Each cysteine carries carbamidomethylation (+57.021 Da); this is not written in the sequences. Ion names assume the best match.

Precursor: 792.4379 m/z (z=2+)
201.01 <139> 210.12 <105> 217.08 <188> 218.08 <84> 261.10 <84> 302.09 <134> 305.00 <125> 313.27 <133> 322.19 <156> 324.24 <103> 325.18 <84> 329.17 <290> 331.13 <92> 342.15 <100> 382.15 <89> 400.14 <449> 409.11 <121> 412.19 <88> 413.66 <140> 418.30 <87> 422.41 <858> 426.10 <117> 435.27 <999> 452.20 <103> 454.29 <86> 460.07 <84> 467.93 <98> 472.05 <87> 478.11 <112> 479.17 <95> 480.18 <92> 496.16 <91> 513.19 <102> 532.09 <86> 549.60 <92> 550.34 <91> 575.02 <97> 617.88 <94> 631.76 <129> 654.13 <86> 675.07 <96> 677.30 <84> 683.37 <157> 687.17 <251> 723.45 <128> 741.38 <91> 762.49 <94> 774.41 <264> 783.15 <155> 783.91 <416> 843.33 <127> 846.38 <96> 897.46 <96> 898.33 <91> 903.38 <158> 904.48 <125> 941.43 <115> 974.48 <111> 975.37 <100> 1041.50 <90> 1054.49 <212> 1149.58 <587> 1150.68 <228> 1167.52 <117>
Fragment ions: 322.19 [y2], 435.27 [y3], 550.34 [y4], 687.17 [y5], 843.33 [y6], 422.41 [y6^2+], 201.01 [b2], 329.17 [b3], 400.14 [b4], 513.19 [b5], 741.38 [b7], 897.46 [b8], 1149.58 [b10], 941.43 [y7-NH3], 1054.49 [y8-NH3], 382.15 [b4-H2O], 496.16 [b5-NH3], 723.45 [b7-H2O], 1150.68 [b10 isotope]
Interpretation: SIQAIIDRHDIFR (prob. 99%)
PTMs: none; Calculated monoisotopic mass: 1582.8580 Da; Explained intensity: 49%; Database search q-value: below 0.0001; Protein's organism: Bacillus subtilis

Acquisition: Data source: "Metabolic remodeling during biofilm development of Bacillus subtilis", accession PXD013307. The sample was prepared from Bacillus subtilis subsp. subtilis NCIB 3610 = ATCC 6051 = DSM 10. Time-resolved study of metabolic remodeling during pellicle biofilm development in Bacillus subtilis, combining metabolomics, transcriptomics and proteomics. Biofilm cells were sampled at time points from 8 to 32 hours of growth; these runs are proteomic analyses of late biofilm time points. Sample conditions: strain: NCIB 3610; material: pellicle biofilm cells; time: 28 h. Digestion enzyme: trypsin. Fragmented using HCD. The fragment scans are low resolution (about ±0.5 m/z).